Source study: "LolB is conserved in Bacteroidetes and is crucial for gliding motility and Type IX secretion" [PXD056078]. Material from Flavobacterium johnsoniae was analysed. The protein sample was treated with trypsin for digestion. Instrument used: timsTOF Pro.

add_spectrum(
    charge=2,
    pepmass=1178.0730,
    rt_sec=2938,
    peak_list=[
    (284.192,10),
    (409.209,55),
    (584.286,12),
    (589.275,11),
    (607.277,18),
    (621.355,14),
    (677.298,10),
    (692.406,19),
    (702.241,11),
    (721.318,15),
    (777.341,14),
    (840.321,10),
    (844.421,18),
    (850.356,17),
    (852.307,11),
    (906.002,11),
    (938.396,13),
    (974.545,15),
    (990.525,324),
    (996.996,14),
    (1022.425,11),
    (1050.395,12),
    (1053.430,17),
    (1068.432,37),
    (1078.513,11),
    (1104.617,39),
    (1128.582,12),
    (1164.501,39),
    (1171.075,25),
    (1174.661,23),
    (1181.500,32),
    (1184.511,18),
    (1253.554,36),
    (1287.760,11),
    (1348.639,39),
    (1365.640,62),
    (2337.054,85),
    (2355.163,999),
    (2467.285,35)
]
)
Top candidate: LSYNENESMIAIPSNAIVFDK
Certainty: fairly high, 90%
PTMs: none
Precursor mass error: -6.4 ppm
Backbone bonds with an ion: 9 of 20
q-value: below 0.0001
Protein match: Membrane fusion protein, cobalt-zinc-cadmium efflux system (SAMN05444388_1217, A0A1M5VXF2)
Taxon: Flavobacterium johnsoniae
Precursor neutral mass: 2354.131 Da
Order not fixed by the main ion series: L1-E5, S8-M9, A11-I12, P13-N15, I17-V18, F19-K21
Peaks accounted for:
y3	409.21
b5	607.28
y5	621.36
y6	692.41
b6	721.32
b7	850.36
y9	990.53
b9	1068.43
b10-NH3	1164.50
y11	1174.66
b10	1181.50
b12	1365.64
p	2355.16